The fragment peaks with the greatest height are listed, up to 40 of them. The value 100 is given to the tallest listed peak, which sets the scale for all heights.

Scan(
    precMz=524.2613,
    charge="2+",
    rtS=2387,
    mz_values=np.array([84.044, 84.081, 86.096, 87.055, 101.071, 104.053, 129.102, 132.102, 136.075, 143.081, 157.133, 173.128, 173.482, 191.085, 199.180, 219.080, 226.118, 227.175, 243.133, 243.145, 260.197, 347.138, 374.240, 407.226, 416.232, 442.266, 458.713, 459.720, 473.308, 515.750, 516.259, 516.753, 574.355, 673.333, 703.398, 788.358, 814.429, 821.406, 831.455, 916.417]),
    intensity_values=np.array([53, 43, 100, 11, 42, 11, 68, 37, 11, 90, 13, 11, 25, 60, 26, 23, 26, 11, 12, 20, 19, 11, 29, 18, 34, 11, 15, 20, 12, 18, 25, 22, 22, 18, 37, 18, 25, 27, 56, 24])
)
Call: KLAECQDQL - high, 99%
Molecular formula: C43H74N12O16S
Calculated mass: 1046.5066 Da
Explained intensity: 34%
Bonds covered: 4 of 8
Protein match: Outer dense fiber protein 2 (ODF2, Q5BJF6)
Observed mass: 1046.508 Da
Order taken from the database: K1-E4, C5-Q6
Peaks accounted for: 84.044 immonium E-H2O; 84.081 immonium K-NH3; 86.096 immonium L/I; 101.071 immonium Q; 132.102 y1; 243.133 y2-NH3; 442.266 b4; 458.713 b8++; 515.750 precursor-NH3++; 673.333 b6; 788.358 b7; 916.417 b8

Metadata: The material is from Homo sapiens. Conditions of this sample: run type: fraction series; strain: SK-N-MC expressing HLA-A*02:01; material: cells; health: Ewing sarcoma; treatment: interferon gamma; dose: 100 IU/mL; time: 24 h; extract: HLA class I peptides (bb7.2 immunoprecipitation); fraction: 4. Digestion protocol: none (no protease). Spectra were acquired by HCD fragmentation; the instrument was Orbitrap Fusion.